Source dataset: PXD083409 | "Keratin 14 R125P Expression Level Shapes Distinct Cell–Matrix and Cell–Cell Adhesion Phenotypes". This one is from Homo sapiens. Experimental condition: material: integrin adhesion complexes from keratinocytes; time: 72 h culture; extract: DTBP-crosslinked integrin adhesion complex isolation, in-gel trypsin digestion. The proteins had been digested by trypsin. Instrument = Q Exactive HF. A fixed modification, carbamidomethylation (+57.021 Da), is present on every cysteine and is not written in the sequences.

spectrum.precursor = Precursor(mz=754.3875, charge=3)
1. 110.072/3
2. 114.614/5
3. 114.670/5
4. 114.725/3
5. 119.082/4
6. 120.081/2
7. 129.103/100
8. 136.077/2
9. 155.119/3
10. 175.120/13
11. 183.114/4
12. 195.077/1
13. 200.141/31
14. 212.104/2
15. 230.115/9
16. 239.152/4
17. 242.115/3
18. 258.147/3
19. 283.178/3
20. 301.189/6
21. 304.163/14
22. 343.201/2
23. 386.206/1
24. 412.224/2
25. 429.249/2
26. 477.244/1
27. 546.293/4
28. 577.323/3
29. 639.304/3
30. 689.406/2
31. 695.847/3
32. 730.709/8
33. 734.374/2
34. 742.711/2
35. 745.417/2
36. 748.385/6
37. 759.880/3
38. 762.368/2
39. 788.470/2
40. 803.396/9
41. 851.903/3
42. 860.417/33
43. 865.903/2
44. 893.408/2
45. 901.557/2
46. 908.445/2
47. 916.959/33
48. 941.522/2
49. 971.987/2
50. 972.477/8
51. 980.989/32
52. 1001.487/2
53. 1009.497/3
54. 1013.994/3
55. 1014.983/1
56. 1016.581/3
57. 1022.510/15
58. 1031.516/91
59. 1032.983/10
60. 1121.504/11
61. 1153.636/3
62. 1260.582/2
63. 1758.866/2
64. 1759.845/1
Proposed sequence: AKTQINSQLRPMMSELEER [99%]
PTMs: none
Molecular formula: C93H161N29O32S2
Monoisotopic mass: 2260.1304 Da
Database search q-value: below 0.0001
Measured neutral mass: 2260.141 Da
Interpreted peaks:
- 175.12: y1
- 304.16: y2
- 546.29: y4
- 762.37: y6
- 893.41: y7
- 1121.50: y9
- 639.30: y10(2+)
- 695.85: y11(2+)
- 759.88: y12(2+)
- 803.40: y13(2+)
- 860.42: y14(2+)
- 916.96: y15(2+)
- 980.99: y16(2+)
- 1031.52: y17(2+)
- 730.71: y18(3+)
- 200.14: b2
- 301.19: b3
- 429.25: b4
- 1260.58: y10-NH3
- 851.90: y14-NH3(2+)
- 908.45: y15-NH3(2+)
- 971.99: y16-H2O(2+)
- 972.48: y16-NH3(2+)
- 1022.51: y17-H2O(2+)
- 183.11: b2-NH3
- 283.18: b3-H2O
- 412.22: b4-NH3
- 748.39: precursor-H2O(3+)
- 212.10: internal-TQ-H2O
- 230.12: internal-TQ
- 343.20: internal-TQI